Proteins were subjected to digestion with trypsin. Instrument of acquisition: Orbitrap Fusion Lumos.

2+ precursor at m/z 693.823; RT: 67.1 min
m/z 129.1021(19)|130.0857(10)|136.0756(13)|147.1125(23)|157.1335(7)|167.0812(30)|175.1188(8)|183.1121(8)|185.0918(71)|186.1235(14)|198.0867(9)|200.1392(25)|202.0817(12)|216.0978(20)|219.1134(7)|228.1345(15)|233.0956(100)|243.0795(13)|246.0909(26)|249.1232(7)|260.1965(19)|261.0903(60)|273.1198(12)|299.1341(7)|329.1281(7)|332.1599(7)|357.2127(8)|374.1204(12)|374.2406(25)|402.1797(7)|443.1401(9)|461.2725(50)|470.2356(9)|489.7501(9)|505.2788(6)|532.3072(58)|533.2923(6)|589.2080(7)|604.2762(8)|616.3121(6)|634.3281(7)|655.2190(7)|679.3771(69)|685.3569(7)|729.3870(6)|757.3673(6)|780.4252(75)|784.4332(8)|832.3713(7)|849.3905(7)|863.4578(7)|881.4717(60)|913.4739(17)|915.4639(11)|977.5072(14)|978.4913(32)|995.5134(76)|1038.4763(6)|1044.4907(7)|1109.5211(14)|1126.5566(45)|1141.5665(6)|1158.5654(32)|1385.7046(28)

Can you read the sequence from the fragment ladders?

Precursor at m/z 693.823 and 2+, hence neutral mass 1385.631 Da.

y ladder, read from the C-terminal end, beginning with water plus a proton (19.018):
y1 147.1125: +128.0947 = K
y2 260.1965: +113.0840 = L/I
y3 374.2406: +114.0441 = N
y4 461.2725: +87.0319 = S
y5 532.3072: +71.0347 = A
y6 679.3771: +147.0699 = F
y7 780.4252: +101.0481 = T
y8 881.4717: +101.0465 = T
y9 995.5134: +114.0417 = N
y10 1126.5566: +131.0432 = M
MH+ exceeds the last y ion by 260.08, corresponding to a gap that fits E + M (order open)

The steps fix [260.08]MNTTFASNLK, where a mass stands for residues that they leave open. L stands for leucine or isoleucine, which have the same mass.

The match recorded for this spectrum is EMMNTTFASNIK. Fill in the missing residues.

- EM: calculated 260.083, observed 260.08
The whole peptide comes to 1385.632 Da, against 1385.631 measured.

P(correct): 99%
Peak assignments:
129.1021: y1-H2O
130.0857: y1-NH3
147.1125: y1
198.0867: internal-NT-H2O
200.1392: internal-NI-CO
202.0817: internal-SN
216.0978: internal-NT
219.1134: internal-FA
228.1345: internal-NI
233.0956: a2
243.0795: b2-H2O
246.0909: internal-MN
249.1232: internal-TF
260.1965: y2
261.0903: b2
273.1198: internal-ASN
357.2127: y3-NH3
374.1204: b3-H2O
374.2406: y3
461.2725: y4
489.7501: y9-NH3 2+
532.3072: y5
589.2080: b5-H2O
679.3771: y6
780.4252: y7
863.4578: y8-H2O
881.4717: y8
977.5072: y9-H2O
978.4913: y9-NH3
995.5134: y9
1109.5211: y10-NH3
1126.5566: y10